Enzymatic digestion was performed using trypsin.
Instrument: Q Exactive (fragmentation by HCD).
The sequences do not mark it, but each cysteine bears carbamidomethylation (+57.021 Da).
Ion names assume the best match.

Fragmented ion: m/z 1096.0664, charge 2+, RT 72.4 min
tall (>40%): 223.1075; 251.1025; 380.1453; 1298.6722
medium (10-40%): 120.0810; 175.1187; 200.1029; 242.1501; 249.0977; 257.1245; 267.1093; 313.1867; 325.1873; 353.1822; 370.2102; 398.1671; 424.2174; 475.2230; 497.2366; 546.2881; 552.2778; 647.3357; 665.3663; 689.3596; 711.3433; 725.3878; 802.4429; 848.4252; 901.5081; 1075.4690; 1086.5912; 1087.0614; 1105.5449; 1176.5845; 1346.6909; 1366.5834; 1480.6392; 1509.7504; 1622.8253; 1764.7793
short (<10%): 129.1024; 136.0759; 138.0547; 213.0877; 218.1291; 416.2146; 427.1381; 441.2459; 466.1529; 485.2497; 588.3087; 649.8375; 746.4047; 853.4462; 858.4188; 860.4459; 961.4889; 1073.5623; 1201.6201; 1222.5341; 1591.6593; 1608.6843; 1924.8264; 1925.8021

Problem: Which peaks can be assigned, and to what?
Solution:
- 546.2881: y5
- 647.3357: y6 +T
- 746.4047: y7 +V
- 860.4459: y8 +N
- 961.4889: y9 +T
- 1105.5449: y11 +GS
- 1176.5845: y12 +A
- 1346.6909: y14 +GI
- 1509.7504: y15 +Y
- 1622.8253: y16 +L
- 200.1029: b2 +QA
- 257.1245: b3 +G
- 370.2102: b4 +I
- 441.2459: b5 +A
- 1086.5912: b11
- 129.1024: y1-H2O
- 353.1822: b4-NH3
- 424.2174: b5-NH3
- 552.2778: b6-NH3
- 665.3663: b7-NH3
- 1087.0614: precursor-H2O++
- 242.1501: internal-AGI
- 313.1867: internal-IAQ
- 416.2146: internal-TNVT
- 136.0759: immonium Y

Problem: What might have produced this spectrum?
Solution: QAGIAQLYGIAGSTNVTGDQVK 0.99

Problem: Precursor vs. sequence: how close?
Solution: -4.5 ppm, based on a calculated m/z of 1096.0713.

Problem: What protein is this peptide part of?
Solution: Fructose-1,6-bisphosphatase 1 (Fbp1, Q9QXD6), residues 51 to 72.